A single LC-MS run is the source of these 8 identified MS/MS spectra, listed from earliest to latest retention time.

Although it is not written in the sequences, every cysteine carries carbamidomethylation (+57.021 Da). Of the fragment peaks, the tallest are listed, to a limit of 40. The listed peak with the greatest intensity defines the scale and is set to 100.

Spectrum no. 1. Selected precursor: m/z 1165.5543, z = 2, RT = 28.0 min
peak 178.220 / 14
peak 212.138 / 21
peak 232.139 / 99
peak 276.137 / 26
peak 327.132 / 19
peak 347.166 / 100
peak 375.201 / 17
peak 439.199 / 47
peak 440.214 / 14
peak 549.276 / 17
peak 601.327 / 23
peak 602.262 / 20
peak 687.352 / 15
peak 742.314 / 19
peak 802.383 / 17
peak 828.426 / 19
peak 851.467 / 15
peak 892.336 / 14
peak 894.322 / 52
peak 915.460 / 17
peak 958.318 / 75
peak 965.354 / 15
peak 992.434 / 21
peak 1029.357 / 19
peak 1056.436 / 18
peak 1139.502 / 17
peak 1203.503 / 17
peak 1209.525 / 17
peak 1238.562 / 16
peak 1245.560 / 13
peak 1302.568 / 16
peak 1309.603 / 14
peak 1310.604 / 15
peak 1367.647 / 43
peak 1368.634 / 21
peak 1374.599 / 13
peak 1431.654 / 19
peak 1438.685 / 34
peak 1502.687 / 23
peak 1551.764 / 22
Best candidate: M[Oxidation]KYYIIAGEASGDLHGSNLM[Oxidation]K [probable]
Calculated mass: 2329.1083 Da
Species: Flavobacterium johnsoniae
Residues the ladder does not order: M1-K2, G8-D13, H15-K21
Peak labels:
802.383	y7+
915.460	y8+
1431.654	y14+
1502.687	y15+
276.137	b2+
439.199	b3+
602.262	b4+
828.426	b6+
601.327	y6-CH4SO+
851.467	y8-CH4SO+
1367.647	y14-CH4SO+
1438.685	y15-CH4SO+
1551.764	y16-CH4SO+
212.138	b2-CH4SO+
375.201	b3-CH4SO+

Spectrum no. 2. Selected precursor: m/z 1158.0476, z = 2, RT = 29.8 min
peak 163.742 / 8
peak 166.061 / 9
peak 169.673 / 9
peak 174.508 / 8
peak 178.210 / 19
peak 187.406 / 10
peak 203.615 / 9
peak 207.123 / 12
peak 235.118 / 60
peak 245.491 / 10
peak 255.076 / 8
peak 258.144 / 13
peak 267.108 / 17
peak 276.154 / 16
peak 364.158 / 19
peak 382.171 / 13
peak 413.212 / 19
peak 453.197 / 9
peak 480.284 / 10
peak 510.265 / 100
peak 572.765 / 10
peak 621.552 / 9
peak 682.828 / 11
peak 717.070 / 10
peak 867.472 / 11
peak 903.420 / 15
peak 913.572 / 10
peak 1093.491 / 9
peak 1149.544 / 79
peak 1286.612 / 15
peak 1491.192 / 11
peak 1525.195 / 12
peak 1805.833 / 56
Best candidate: SSLFNTDRIDHLYQDPHEK [probable]
Calculated mass: 2314.0978 Da
Species: Flavobacterium johnsoniae
Residues the ladder does not order: S1-D10, L12-D15, E18-K19
Peak labels:
276.154	y2+
413.212	y3+
510.265	y4+
1149.544	b10+
1286.612	b11+
1805.833	b15+
903.420	b15++
258.144	y2-H2O+
207.123	internal-PH-CO
235.118	internal-PH
267.108	internal-HE
364.158	internal-PHE

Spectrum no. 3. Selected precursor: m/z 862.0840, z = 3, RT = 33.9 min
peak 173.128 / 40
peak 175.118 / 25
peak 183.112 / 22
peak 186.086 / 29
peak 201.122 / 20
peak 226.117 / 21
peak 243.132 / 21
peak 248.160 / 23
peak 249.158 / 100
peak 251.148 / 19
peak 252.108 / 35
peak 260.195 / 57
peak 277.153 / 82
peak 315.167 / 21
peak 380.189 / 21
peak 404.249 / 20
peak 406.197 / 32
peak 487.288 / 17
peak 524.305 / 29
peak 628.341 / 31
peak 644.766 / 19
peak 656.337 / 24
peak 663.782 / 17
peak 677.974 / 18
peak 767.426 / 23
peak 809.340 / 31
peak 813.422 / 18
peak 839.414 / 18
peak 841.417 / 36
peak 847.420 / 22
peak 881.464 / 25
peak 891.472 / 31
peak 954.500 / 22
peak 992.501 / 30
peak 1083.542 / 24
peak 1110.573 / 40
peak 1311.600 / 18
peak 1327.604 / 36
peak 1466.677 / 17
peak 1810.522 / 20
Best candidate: IYELHNALEEDFTQNKDTYLK [secure]
Calculated mass: 2583.2493 Da
Species: Flavobacterium johnsoniae
Residues the ladder does not order: I1-Y2, L4-H5, N6-A7, E10-D11, T13-Q14, K16-D17, T18-Y19, L20-K21
Peak labels:
260.195	y2+
524.305	y4+
767.426	y6+
881.464	y7+
1110.573	y9+
277.153	b2+
406.197	b3+
656.337	b5+
841.417	b7+
954.500	b8+
1083.542	b9+
1327.604	b11+
992.501	y8-NH3+
249.158	a2+
628.341	a5+
813.422	a7+
186.086	internal-NA
243.132	internal-EL
251.148	internal-LH
252.108	internal-HN
380.189	internal-ELH

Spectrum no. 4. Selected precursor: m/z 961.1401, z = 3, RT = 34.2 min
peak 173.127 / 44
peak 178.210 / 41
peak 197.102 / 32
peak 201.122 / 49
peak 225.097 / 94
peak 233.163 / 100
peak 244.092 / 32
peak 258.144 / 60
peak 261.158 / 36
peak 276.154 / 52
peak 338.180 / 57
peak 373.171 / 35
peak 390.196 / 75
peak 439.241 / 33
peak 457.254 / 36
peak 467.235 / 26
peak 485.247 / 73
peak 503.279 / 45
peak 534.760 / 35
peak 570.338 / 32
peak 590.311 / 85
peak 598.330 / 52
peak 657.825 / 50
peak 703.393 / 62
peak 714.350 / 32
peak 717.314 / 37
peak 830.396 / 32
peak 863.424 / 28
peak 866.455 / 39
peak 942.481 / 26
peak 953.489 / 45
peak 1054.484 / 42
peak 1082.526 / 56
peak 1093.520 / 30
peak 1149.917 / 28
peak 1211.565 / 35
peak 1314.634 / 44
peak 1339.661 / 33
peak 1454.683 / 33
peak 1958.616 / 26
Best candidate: FLSHITYHSLDIDKEESYLSLNEK [secure]
Calculated mass: 2880.4182 Da
Species: Flavobacterium johnsoniae
Residues the ladder does not order: F1-L2, S3-H4, T6-D11, E23-K24
Peak labels:
276.154	y2+
390.196	y3+
503.279	y4+
590.311	y5+
703.393	y6+
866.455	y7+
953.489	y8+
1082.526	y9+
1211.565	y10+
1339.661	y11+
1454.683	y12+
261.158	b2+
485.247	b4+
598.330	b5+
1314.634	b11+
657.825	b11++
258.144	y2-H2O+
373.171	y3-NH3+
467.235	b4-H2O+
534.760	b9-H2O++
233.163	a2+
457.254	a4+
570.338	a5+
173.127	internal-LS-CO
197.102	internal-SH-CO
201.122	internal-LS
225.097	internal-SH
244.092	internal-NE
338.180	internal-LSH

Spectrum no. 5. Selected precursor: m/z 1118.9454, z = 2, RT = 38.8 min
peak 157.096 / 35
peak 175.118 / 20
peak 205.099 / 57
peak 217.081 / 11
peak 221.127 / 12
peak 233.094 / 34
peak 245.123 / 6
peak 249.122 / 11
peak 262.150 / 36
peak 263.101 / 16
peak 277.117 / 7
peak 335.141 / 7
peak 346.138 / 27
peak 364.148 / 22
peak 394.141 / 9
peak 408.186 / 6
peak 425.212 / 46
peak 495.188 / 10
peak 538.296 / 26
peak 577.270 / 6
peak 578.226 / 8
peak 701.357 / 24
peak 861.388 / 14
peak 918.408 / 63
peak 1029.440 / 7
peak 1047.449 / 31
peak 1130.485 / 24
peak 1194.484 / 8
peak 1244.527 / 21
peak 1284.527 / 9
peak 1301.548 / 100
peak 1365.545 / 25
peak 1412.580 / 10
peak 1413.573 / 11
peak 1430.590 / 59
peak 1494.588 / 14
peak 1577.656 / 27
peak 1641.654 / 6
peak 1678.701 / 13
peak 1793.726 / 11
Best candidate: TMFDTFEGNM[Oxidation]EGCYLYSR [secure]
Calculated mass: 2235.8911 Da
Species: Flavobacterium johnsoniae
Residues the ladder does not order: T1-M2, F3-D4, G8-N9
Peak labels:
175.118	y1+
262.150	y2+
425.212	y3+
538.296	y4+
701.357	y5+
861.388	y6+
918.408	y7+
1047.449	y8+
1194.484	y9+
1365.545	y11+
1494.588	y12+
1641.654	y13+
233.094	b2+
495.188	b4+
245.123	y2-NH3+
408.186	y3-NH3+
1029.440	y8-H2O+
1130.485	y9-CH4SO+
1244.527	y10-CH4SO+
1301.548	y11-CH4SO+
1430.590	y12-CH4SO+
1577.656	y13-CH4SO+
1678.701	y14-CH4SO+
1793.726	y15-CH4SO+
578.226	b5-H2O+
205.099	a2+
217.081	internal-DT
221.127	internal-TF-CO
249.122	internal-TF
263.101	internal-FD
277.117	internal-FE
346.138	internal-FDT-H2O
364.148	internal-FDT
394.141	internal-MFD

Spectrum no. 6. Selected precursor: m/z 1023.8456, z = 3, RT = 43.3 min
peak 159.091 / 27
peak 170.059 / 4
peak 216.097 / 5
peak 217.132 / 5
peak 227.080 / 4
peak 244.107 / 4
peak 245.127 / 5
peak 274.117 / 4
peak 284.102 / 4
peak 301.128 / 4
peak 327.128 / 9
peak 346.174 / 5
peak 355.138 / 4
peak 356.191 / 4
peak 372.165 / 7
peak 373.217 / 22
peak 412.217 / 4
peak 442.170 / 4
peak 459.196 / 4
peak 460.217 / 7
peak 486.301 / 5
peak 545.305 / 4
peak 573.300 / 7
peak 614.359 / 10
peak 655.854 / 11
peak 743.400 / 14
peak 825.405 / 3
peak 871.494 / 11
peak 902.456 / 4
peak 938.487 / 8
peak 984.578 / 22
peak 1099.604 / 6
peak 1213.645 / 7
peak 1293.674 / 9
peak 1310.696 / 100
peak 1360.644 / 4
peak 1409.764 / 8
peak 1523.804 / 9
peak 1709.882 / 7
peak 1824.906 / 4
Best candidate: WGQSPFTNITLDWNVPNDLKEQIPTR [secure]
Calculated mass: 3068.5356 Da
Species: Flavobacterium johnsoniae
Residues the ladder does not order: W1-G2, P5-L11, P24-R26
Peak labels:
373.217	y3+
486.301	y4+
614.359	y5+
743.400	y6+
871.494	y7+
984.578	y8+
1099.604	y9+
1213.645	y10+
1310.696	y11+
655.854	y11++
1409.764	y12+
1523.804	y13+
1709.882	y14+
1824.906	y15+
244.107	b2+
372.165	b3+
459.196	b4+
1360.644	b12+
356.191	y3-NH3+
1293.674	y11-NH3+
355.138	b3-NH3+
442.170	b4-NH3+
216.097	internal-QS
217.132	internal-PF-CO
245.127	internal-PF
301.128	internal-WN
327.128	internal-PND
346.174	internal-PFT
460.217	internal-QSPF
573.300	internal-PFTNI
159.091	imm W

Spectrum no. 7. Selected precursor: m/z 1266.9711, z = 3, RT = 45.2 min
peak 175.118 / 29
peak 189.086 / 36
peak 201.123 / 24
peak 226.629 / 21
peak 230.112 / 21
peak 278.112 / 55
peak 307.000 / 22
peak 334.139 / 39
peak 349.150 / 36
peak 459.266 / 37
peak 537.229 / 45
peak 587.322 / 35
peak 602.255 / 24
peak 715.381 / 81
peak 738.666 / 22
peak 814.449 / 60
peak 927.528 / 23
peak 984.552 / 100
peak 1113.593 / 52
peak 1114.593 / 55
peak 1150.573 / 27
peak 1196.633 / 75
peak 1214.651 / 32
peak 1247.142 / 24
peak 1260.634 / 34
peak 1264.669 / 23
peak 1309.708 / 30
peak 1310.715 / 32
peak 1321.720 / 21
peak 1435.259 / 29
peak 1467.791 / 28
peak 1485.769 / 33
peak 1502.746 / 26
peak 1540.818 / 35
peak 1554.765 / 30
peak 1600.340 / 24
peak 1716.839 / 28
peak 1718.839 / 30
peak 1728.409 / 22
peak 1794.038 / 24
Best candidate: TSYNATQTVEIVLKDLNKYDELM[Oxidation]EGLVQQGINR [probable]
Calculated mass: 3797.9146 Da
Species: Flavobacterium johnsoniae
Residues the ladder does not order: T1-S2, Y3-A5, T6-D20, E21-L22, G30-N32
Peak labels:
175.118	y1+
459.266	y4+
587.322	y5+
715.381	y6+
814.449	y7+
927.528	y8+
984.552	y9+
1113.593	y10+
1260.634	y11+
1502.746	y13+
189.086	b2+
537.229	b5+
1196.633	y11-CH4SO+
1309.708	y12-CH4SO+
1716.839	y15-CH4SO+
334.139	b3-H2O+
201.123	internal-TV
230.112	internal-TQ
278.112	internal-YN
349.150	internal-YNA
1114.593	y10+ iso1
1310.715	y12-CH4SO+ iso1

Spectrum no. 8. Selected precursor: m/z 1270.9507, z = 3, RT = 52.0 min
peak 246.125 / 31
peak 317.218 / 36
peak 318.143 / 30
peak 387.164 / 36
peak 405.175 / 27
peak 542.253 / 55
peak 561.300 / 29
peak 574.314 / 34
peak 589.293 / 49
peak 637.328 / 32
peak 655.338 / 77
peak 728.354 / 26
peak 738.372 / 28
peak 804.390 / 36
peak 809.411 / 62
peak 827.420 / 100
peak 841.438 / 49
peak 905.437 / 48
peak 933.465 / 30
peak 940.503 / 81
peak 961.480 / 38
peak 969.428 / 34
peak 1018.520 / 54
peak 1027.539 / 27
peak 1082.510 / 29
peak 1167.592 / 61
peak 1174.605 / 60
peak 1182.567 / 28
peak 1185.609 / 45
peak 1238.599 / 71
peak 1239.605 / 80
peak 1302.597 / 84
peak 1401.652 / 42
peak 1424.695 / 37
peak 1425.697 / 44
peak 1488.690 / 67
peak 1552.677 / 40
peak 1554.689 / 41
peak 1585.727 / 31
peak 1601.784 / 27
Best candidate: VGGEQAITAISSAPYGSALVCLISYGYITM[Oxidation]M[Oxidation]GAEGLK [probable]
Calculated mass: 3809.8566 Da
Species: Flavobacterium johnsoniae
Residues the ladder does not order: V1-A6, T8-A9, S12-A13, P14-I23, S24-Y25, G26-Y27, T29-M31, G32-E34, G35-K37
Peak labels:
317.218	y3+
574.314	y6+
969.428	y9+
1082.510	y10+
1302.597	y12+
1552.677	y14+
542.253	b6+
655.338	b7+
827.420	b9+
940.503	b10+
1027.539	b11+
1185.609	b13+
804.390	y8-CH4SO+
905.437	y9-CH4SO+
1018.520	y10-CH4SO+
1238.599	y12-CH4SO+
1488.690	y14-CH4SO+
1601.784	y15-CH4SO+
637.328	b7-H2O+
738.372	b8-H2O+
809.411	b9-H2O+
1167.592	b13-H2O+
318.143	internal-PYG
405.175	internal-PYGS
589.293	internal-PYGSAL
1239.605	y12-CH4SO+ iso1

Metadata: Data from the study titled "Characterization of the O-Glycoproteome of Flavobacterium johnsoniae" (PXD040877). The origin of the sample is Flavobacterium johnsoniae UW101. Sample details: strain: UW101; material: soluble fraction; extract: SDS-PAGE gel bands, trypsin digest. Enzyme used for proteolysis: trypsin. Instrument for these spectra: Orbitrap Fusion Lumos.